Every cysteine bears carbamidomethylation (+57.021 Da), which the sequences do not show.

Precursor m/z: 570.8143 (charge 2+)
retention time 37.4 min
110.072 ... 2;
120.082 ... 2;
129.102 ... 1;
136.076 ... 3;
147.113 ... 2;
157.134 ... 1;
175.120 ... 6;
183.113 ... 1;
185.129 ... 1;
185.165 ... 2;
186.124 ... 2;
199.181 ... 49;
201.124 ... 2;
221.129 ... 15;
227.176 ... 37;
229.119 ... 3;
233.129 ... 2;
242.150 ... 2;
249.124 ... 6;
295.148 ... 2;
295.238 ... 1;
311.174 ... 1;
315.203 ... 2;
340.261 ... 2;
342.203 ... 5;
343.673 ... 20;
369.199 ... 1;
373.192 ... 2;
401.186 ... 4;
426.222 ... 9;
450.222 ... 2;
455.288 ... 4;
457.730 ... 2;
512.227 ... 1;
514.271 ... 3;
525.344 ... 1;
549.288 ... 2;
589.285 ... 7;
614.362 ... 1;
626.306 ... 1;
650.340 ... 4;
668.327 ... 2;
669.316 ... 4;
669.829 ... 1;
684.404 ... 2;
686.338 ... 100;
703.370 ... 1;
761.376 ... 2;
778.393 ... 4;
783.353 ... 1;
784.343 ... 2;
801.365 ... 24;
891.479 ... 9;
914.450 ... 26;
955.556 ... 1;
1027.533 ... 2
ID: LLLDPYGGHR - firm, 99%
PTMs: none
Chemical formula: C52H81N15O14
Precursor mass error: +4.6 ppm
Explained intensity: 81%
Bonds covered: 8 of 9
Protein: Mediator of RNA polymerase II transcription subunit 13-like (MED13L, Q71F56)
Position in protein: 1407-1416
Organism: Homo sapiens
Residues the ladder does not order: G8-H9
Interpreted peaks: 686.338 y6 | 199.181 a2 | 227.176 b2 | 914.450 y8 | 801.365 y7 | 343.673 y6²⁺ | 426.222 y4 | 589.285 y5 | 175.120 y1 | 342.203 internal LLD | 455.288 b4 | 669.316 y6-NH3 | 401.186 y7²⁺ | 229.119 internal LD | 514.271 y9²⁺ | 136.076 immonium Y | 457.730 y8²⁺ | 340.261 b3 | 1027.533 y9 | 201.124 internal LD-CO | 110.072 immonium H | 784.343 y7-NH3 | 295.148 y5²⁺ | 783.353 y7-H2O | 512.227 internal PYGGH | 369.199 y3

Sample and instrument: This sample is of Homo sapiens origin. Proteins were digested with trypsin. Acquired with HCD fragmentation.